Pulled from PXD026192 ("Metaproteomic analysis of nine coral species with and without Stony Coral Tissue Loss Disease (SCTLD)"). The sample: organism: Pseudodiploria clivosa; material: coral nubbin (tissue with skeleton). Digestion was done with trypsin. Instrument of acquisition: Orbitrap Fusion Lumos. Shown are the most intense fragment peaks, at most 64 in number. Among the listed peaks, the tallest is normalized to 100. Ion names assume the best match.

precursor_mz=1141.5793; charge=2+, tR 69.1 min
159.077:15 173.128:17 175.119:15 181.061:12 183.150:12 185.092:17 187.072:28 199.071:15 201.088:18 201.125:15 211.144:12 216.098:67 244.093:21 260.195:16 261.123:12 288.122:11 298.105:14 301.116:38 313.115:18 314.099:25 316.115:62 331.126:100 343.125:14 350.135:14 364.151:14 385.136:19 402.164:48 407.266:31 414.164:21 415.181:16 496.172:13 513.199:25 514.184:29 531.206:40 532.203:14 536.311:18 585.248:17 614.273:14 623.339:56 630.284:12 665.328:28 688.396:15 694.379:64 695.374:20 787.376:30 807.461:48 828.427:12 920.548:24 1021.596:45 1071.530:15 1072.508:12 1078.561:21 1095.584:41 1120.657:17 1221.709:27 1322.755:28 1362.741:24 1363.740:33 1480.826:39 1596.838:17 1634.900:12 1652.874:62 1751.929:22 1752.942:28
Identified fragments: 331.126 = b3, 216.098 = b2, 694.379 = y6, 316.115 = internal DAE, 1652.874 = y16, 623.339 = y5, 402.164 = b4, 807.461 = y7, 1021.596 = y9, 531.206 = b5, 1480.826 = y14, 407.266 = y3, 514.184 = b5-NH3, 1322.755 = y12, 1752.942 = y17 isotope, 187.072 = internal DA, 1221.709 = y11, 314.099 = b3-NH3, 513.199 = b5-H2O, 920.548 = y8, 1751.929 = y17, 244.093 = internal QD, 385.136 = b4-NH3, 313.115 = b3-H2O, 536.311 = y4, 201.088 = internal AE, 1120.657 = y10, 173.128 = internal TV-CO, 415.181 = internal DAEV, 260.195 = y2, 199.071 = b2-NH3, 201.125 = internal TV, 159.077 = internal GT, 364.151 = internal SEF, 298.105 = internal DAE-H2O, 288.122 = internal ASE
Match: SQDAEVGDGTTTVTLLASEFLK
Certainty: near certain
Other possibilities: none
Mass error: +5.0 ppm
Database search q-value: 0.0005